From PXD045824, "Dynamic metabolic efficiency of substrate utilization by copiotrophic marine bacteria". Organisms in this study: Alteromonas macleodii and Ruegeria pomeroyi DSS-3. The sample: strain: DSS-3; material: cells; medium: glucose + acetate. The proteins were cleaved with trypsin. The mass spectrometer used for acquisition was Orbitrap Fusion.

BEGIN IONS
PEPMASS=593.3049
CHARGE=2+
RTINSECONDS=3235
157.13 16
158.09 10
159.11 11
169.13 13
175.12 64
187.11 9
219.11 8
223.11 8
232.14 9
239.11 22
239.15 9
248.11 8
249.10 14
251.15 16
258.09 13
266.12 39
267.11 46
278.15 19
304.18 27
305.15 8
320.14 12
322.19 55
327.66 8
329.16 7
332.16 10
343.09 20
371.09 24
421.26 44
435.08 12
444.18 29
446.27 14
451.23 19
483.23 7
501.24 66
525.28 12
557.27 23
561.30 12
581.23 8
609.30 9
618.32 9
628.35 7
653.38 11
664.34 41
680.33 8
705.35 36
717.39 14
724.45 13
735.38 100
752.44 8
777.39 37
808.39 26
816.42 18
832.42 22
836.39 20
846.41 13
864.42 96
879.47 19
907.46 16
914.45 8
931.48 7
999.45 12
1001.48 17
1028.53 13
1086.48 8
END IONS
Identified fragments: 735.38 -> y7; 864.42 -> b9; 501.24 -> y9++; 175.12 -> y1; 322.19 -> b3; 267.11 -> int. HE; 421.26 -> y3; 664.34 -> y6; 304.18 -> b3-H2O; 239.11 -> int. HE-CO; 451.23 -> b4; 1001.48 -> y9; 157.13 -> a2; 251.15 -> int. LH; 249.10 -> int. HE-H2O; 846.41 -> b9-H2O; 158.09 -> y1-NH3
Top candidate: ALHEAGADVFR
ID confidence: 0.99
Modifications: none
Explained intensity: 50%
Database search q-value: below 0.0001
Organism: Ruegeria pomeroyi
Residues the ladder does not order: A1-L2, G6-D8
Likely co-fragmented peptide: VSYMSGDVATR/2 at m/z 593.28, with 187.11 -> b2; 446.27 -> y4; 561.30 -> y5; 618.32 -> y6; 705.35 -> y7; 836.39 -> y8; 999.45 -> y9; 1086.48 -> y10